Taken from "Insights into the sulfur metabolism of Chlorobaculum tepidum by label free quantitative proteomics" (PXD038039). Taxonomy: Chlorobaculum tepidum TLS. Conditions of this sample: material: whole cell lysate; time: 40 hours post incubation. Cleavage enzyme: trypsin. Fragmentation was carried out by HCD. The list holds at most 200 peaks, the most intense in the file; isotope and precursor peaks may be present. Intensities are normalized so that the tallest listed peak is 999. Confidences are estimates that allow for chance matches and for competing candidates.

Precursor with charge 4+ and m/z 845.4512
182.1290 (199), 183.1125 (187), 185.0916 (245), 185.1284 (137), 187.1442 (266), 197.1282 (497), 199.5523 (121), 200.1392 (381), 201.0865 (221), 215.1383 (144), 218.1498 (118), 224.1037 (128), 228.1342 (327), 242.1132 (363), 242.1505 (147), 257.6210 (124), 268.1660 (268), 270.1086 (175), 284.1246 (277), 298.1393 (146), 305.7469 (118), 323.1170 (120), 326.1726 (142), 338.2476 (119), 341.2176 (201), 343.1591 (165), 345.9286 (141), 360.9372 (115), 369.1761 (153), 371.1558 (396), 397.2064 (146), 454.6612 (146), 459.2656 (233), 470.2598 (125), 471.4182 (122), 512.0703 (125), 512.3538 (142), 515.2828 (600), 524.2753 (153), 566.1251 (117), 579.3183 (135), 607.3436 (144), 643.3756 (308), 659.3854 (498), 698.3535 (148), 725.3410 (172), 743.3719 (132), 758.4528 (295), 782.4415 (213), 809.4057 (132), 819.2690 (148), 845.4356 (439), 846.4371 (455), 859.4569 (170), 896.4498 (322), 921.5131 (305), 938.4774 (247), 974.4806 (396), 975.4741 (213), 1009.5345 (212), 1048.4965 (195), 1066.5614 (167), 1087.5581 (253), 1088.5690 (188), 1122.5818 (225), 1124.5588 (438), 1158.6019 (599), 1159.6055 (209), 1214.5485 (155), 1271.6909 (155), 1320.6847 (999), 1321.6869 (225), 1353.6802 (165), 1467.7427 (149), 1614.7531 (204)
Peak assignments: 218.15 -> y2+ +AK, 515.28 -> y5+ +PAE, 643.38 -> y6+ +K, 859.46 -> y8+ +TD, 974.48 -> y9+ +D, 1087.56 -> y10+ +I, 1158.60 -> y11+ +A, 1271.69 -> y12+ +I, 1066.56 -> y21++, 215.14 -> b2+ +LT, 200.14 -> y2-H2O+, 197.13 -> b2-H2O+, 268.17 -> b3-H2O+, 397.21 -> b4-H2O+, 187.14 -> a2+, 224.10 -> int. PGS-H2O, 228.13 -> int. AGV, 242.11 -> int. PGS, 242.15 -> int. LGA, 298.14 -> int. PAE, 341.22 -> int. AGVL, 369.18 -> int. PAEA, 1088.57 -> y10+ 13C, 1159.61 -> y11+ 13C
Proposed sequence: LTAEAGVLESYIHPGSQLGALIAIDTDKPAEAK (90%)
Chemical formula: C150H244N38O50; Precursor mass error: +1.1 ppm; Bond coverage: 10 of 32; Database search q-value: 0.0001